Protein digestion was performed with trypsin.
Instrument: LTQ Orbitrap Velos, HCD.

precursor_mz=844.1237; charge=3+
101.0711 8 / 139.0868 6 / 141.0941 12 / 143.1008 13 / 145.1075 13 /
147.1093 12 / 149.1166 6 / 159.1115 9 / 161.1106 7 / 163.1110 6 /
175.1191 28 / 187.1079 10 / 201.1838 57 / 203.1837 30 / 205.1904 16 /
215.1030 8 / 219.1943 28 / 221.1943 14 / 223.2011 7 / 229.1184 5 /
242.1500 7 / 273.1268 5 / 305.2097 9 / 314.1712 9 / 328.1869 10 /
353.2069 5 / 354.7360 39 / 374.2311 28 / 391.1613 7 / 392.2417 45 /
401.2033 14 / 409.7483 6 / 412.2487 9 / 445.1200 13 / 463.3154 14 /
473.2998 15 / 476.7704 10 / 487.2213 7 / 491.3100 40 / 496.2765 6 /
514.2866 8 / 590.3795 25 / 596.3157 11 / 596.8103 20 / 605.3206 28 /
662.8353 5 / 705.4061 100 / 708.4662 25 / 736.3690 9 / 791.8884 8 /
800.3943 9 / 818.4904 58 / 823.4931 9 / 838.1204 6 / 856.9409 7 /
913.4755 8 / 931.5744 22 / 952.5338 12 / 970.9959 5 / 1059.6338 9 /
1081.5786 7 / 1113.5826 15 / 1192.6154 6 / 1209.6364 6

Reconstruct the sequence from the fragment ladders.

The neutral mass is 2529.349 Da for the 3+ precursor at m/z 844.1237.

y series, reading in from the C-terminus, initial value water plus a proton (19.018):
y1 175.1191: +156.1013 = R
y3 708.4662: +533.3471 = tentatively K(+304.21) + T, order unknown
y4 823.4931: +115.0269 = D
y5 952.5338: +129.0407 = E
y6 1081.5786: +129.0448 = E
y7 1209.6364: +128.0578 = Q
What is left from the last y ion to MH+: 1320.72 = residues not identified by this step

In the b series, reading runs from the N-terminus and begins at a proton (1.007):
b1 392.2417: +391.2344 = S with the terminal +304.21
b2 491.3100: +99.0683 = V
b3 590.3795: +99.0695 = V
b4 705.4061: +115.0266 = D
b5 818.4904: +113.0843 = L/I
b6 931.5744: +113.0840 = L/I
b7 1059.6338: +128.0594 = Q

From b 1059.6338, y 1209.6364 and the neutral mass: 262.09 = tentatively D + F, or M + M, order unknown

These singly charged ions give only part of the sequence: [+304.2054]-SVVDLLQ[gap 262.09]QEED[gap 533.3471]R. L stands for leucine or isoleucine, which have the same mass.

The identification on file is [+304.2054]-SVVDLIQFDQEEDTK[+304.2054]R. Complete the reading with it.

FD accounts for the 262.09 gap (calc. 262.095).
TK[+304.2054] accounts for the 533.3471 gap (calc. 533.348).
The peptide's calculated mass is 2529.354 Da.

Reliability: very high
Peak annotations: y1 (175.1191), y3 (708.4662), y3++ (354.7360), y4 (823.4931), y4++ (412.2487), y5 (952.5338), y5++ (476.7704), y6 (1081.5786), y7 (1209.6364), y7++ (605.3206), y8++ (662.8353), y9++ (736.3690), y10++ (800.3943), y11++ (856.9409), y12++ (913.4755), y13++ (970.9959), b1 (392.2417), b2 (491.3100), b3 (590.3795), b4 (705.4061), b5 (818.4904), b6 (931.5744), b7 (1059.6338), y7-NH3 (1192.6154), y7-H2O++ (596.3157), y7-NH3++ (596.8103), y10-NH3++ (791.8884), b2-H2O (473.2998), a2 (463.3154), prec-H2O+++ (838.1204), internal-VD-CO (187.1079), internal-VD (215.1030), internal-DL (229.1184), internal-IQ (242.1500), internal-VVD (314.1712), internal-VDL (328.1869), internal-QFD (391.1613), Imm-Q (101.0711), whole tag (305.2097)